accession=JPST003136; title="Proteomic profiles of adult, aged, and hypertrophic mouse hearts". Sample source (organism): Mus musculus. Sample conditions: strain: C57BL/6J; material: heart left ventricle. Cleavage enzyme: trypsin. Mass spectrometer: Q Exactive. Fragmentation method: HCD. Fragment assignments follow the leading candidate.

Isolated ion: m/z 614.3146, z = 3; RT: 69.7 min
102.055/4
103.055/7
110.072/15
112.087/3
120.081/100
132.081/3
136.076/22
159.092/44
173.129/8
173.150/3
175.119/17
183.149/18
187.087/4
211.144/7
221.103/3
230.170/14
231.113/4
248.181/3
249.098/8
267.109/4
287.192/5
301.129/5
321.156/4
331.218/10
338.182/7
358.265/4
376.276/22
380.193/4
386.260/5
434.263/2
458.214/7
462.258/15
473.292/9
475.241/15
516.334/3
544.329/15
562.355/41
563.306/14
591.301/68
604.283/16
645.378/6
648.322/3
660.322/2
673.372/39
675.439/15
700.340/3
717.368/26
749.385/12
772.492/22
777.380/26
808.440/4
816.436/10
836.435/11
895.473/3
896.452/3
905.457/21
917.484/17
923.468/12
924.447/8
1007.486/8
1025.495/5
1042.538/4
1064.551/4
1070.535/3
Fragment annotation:
175.119  y1
338.182  y2
475.241  y3
604.283  y4
717.368  y5
816.436  y6
917.484  y7
1064.551  y8
331.218  b1
462.258  b2
591.301  b3
777.380  b4
924.447  b5
1025.495  b6
321.156  y2-NH3
458.214  y3-NH3
700.340  y5-NH3
1007.486  b6-H2O
434.263  a2
563.306  a3
749.385  a4
896.452  a5
249.098  internal EH-H2O
267.109  internal EH
301.129  internal HY
380.193  internal LEH
102.055  immonium E
110.072  immonium H
112.087  immonium R-NH3
120.081  immonium F
136.076  immonium Y
159.092  immonium W
230.170  tag ion
Proposed sequence: (+229.16)-TMEWFTVLEHYR - 99%
Formula: C83[13C]4H126N19[15N]O22S; Monoisotopic mass: 1839.9181 Da; Explained intensity: 63%; Source protein: Myosin-binding protein C, cardiac-type (Mybpc3, O70468); Location: 1105-1116; Neutral mass: 1839.922 Da; Order taken from the database: none
Likely interfering peptide: (+229.16)-GVSAEYSFPLWK(+229.16)/3 at m/z 614.68, with y1 376.276, b2 386.260, b3 473.292, b4 544.329, y2 562.355, b5 673.372, y3 675.439, y4 772.492, b6 836.435, b7 923.468, b8 1070.535